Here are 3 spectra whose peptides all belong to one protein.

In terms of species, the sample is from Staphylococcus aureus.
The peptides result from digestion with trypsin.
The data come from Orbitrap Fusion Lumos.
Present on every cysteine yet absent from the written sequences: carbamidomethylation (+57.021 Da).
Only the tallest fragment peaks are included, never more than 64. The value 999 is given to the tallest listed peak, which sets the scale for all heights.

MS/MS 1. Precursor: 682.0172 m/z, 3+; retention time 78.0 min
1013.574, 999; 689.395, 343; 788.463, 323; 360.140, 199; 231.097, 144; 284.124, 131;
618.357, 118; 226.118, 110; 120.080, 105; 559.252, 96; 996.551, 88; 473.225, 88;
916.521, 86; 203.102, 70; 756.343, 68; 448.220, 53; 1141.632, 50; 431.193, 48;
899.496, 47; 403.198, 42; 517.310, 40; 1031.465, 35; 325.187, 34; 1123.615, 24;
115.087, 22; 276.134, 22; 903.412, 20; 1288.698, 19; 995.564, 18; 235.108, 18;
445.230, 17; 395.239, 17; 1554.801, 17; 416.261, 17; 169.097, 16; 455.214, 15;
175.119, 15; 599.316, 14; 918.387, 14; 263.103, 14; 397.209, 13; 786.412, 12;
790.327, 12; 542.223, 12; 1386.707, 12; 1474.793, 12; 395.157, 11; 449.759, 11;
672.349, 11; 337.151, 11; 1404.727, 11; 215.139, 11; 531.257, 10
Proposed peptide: TEELPADFQPQVATTQLR (0.99)
Interpreted peaks: 1013.574 is y9, 689.395 is y6, 788.463 is y7, 360.140 is b3, 231.097 is b2, 284.124 is int. PAD, 618.357 is y5, 226.118 is int. QP, 120.080 is Imm-F, 559.252 is int. PADFQ, 996.551 is y9-NH3, 473.225 is b4, 916.521 is y8, 203.102 is a2, 756.343 is b7, 1141.632 is y10, 431.193 is int. PADF, 899.496 is y8-NH3, 517.310 is y4, 1031.465 is b9, 325.187 is int. PQV, 1123.615 is y10-H2O, 276.134 is int. FQ, 903.412 is b8, 1288.698 is y11, 995.564 is y9-H2O, 235.108 is int. DF-CO, 445.230 is a4, 1554.801 is y14-NH3, 416.261 is y3, 169.097 is int. PA, 455.214 is b4-H2O, 175.119 is y1, 263.103 is int. DF, 397.209 is int. LPAD, 786.412 is y14 2+, 1386.707 is y12-NH3, 449.759 is y8-H2O 2+

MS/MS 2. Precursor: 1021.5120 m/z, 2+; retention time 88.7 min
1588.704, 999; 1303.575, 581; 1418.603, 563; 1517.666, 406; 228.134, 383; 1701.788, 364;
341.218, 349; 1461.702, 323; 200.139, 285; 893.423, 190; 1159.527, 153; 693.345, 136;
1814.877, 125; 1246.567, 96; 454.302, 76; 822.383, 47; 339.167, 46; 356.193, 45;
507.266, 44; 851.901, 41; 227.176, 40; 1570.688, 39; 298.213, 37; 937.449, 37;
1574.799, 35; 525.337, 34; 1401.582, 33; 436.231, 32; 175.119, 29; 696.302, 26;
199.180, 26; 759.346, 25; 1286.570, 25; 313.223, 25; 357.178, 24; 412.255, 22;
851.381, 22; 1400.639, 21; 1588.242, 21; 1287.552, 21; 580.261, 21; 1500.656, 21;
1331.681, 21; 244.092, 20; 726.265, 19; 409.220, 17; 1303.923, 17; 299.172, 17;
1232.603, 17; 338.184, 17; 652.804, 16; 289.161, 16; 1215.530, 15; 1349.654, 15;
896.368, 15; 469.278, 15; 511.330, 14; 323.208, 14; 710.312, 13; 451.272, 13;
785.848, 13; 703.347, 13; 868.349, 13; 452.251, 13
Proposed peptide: NILIAVDGSHEAEWAFNR (0.99)
Interpreted peaks: 1588.704 is y14, 1303.575 is y11, 1418.603 is y12, 1517.666 is y13, 228.134 is b2, 1701.788 is y15, 341.218 is b3, 200.139 is a2, 893.423 is y7, 1159.527 is y9, 693.345 is y5, 1814.877 is y16, 1246.567 is y10, 454.302 is b4, 822.383 is y6, 507.266 is y4, 227.176 is int. IL, 1570.688 is y14-H2O, 298.213 is int. LIA, 525.337 is b5, 1401.582 is y12-NH3, 436.231 is y3, 175.119 is y1, 199.180 is int. IL-CO, 759.346 is y13 2+, 1286.570 is y11-NH3, 313.223 is a3, 580.261 is y9 2+, 1500.656 is y13-NH3, 289.161 is y2, 1349.654 is b13, 323.208 is b3-H2O, 785.848 is y14-H2O 2+

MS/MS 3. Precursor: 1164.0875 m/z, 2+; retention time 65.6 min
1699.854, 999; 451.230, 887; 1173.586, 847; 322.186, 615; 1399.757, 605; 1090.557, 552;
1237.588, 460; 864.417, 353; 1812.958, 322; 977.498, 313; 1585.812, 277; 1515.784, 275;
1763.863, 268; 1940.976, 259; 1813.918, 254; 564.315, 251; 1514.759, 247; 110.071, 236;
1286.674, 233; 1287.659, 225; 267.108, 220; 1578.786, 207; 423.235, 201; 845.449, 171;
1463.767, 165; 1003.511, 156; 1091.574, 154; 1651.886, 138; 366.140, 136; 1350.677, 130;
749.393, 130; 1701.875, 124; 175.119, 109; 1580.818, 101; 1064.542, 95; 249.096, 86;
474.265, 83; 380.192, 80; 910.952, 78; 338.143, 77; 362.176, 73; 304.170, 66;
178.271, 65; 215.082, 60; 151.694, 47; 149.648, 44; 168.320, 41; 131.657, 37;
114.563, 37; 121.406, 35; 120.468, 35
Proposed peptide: LAHEINADLIM(+15.99)SGTSGLNAVER (0.99)
Interpreted peaks: 1699.854 is y17-CH4SO, 451.230 is b4, 1173.586 is y12-CH4SO, 322.186 is b3, 1399.757 is y14-CH4SO, 1090.557 is y11, 1237.588 is y12, 864.417 is b8, 1812.958 is y18-CH4SO, 977.498 is b9, 1585.812 is y16-CH4SO, 1763.863 is y17, 564.315 is b5, 110.071 is Imm-H, 1286.674 is y13-CH4SO, 267.108 is int. HE, 1578.786 is y15, 423.235 is a4, 845.449 is y8, 1463.767 is y14, 1003.511 is y10, 1350.677 is y13, 749.393 is b7, 175.119 is y1, 249.096 is int. HE-H2O, 474.265 is y4, 380.192 is int. HEI

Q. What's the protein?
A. Putative universal stress protein SAV1710 (SAV1710, Q99TF3).

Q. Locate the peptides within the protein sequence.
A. NILIAVDGSHEAEWAFNR (6-23), LAHEINADLIMSGTSGLNAVER (100-121), TEELPADFQPQVATTQLR (144-161).

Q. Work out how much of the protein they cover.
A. Of the 166 residues in the protein, the peptides cover 58, or 35%.